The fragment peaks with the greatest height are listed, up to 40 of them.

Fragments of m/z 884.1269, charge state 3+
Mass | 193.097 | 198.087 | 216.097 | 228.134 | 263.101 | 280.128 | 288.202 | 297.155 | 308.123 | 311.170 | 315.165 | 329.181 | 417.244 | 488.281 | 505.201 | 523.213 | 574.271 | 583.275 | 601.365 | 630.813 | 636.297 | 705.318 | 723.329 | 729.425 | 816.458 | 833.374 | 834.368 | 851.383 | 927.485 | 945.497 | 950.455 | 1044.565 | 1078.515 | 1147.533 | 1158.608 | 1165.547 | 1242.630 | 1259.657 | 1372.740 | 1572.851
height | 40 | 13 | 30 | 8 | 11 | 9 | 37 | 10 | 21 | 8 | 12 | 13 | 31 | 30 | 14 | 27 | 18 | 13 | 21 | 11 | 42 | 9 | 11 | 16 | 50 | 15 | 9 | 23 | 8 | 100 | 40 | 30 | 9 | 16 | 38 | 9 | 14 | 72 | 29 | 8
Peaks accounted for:
mz,ion
288.202,y2+
417.244,y3+
488.281,y4+
601.365,y5+
729.425,y6+
816.458,y7+
945.497,y8+
1044.565,y9+
1158.608,y10+
1259.657,y11+
1372.740,y12+
1572.851,y14+
308.123,b2+
523.213,b4+
636.297,b5+
723.329,b6+
851.383,b7+
950.455,b8+
1078.515,b9+
1165.547,b10+
927.485,y8-H2O+
1242.630,y11-NH3+
505.201,b4-H2O+
705.318,b6-H2O+
833.374,b7-H2O+
834.368,b7-NH3+
1147.533,b10-H2O+
193.097,a1+
280.128,a2+
198.087,internal SQ-H2O
216.097,internal SQ
228.134,internal QV
297.155,internal SQV-H2O
311.170,internal SQL-H2O
315.165,internal SQV
329.181,internal SQL
Shortlist:
#1 (+57.02)-YSSQLSQVQSLITNVESQLAEIR (70%)

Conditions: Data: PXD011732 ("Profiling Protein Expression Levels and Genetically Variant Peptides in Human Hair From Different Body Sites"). Sample: Homo sapiens. Digestion protease: trypsin. Spectra from Q Exactive, fragmentation method HCD.